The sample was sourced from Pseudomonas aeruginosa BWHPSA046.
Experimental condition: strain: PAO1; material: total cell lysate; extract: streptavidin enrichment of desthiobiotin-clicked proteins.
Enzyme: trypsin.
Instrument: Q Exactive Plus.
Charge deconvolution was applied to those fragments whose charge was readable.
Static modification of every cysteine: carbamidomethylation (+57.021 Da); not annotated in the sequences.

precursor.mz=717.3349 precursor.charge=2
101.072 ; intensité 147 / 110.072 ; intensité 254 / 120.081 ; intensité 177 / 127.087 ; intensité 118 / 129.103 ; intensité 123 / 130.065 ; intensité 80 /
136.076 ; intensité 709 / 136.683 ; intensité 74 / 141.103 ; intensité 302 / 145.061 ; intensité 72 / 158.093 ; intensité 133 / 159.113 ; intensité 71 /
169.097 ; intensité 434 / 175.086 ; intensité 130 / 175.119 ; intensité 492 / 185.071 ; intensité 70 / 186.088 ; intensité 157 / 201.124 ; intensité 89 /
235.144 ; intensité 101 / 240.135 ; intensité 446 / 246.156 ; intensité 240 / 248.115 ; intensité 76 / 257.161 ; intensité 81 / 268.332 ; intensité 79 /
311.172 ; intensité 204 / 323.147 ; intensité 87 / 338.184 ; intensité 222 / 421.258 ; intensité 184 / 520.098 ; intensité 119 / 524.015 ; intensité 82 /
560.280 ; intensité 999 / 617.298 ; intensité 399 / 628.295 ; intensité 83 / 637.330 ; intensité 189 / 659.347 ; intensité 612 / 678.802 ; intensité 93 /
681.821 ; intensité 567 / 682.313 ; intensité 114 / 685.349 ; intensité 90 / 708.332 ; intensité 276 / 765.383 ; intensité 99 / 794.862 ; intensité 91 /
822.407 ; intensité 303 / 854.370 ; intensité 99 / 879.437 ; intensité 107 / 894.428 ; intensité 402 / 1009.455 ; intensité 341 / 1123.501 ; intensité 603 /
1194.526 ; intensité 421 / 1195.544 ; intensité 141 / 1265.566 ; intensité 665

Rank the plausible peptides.
* APAANDEQSEFVR, firm, 99%

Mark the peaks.
immonium Q at 101.072, immonium F at 120.081, a2 at 141.103, y1-NH3 at 158.093, b2 at 169.097, y1 at 175.119, internal AN at 186.088, b3 at 240.135, y2-NH3 at 257.161, b4 at 311.172, y3 at 421.258, y5 at 637.330, y12++ at 681.821, precursor-H2O++ at 708.332, y6 at 765.383, y7 at 894.428, y8 at 1009.455, y9 at 1123.501, y10 at 1194.526, y11 at 1265.566

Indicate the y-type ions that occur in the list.
y1, y3, y5, y6, y7, y8, y9, y10, y11 and y12.

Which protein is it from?
Neutral zinc metallopeptidase (CAZ10_02965, A0A069Q1V2), residues 79 to 91 (other genes whose proteins hold it: 4).

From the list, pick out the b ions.
b2, b3 and b4.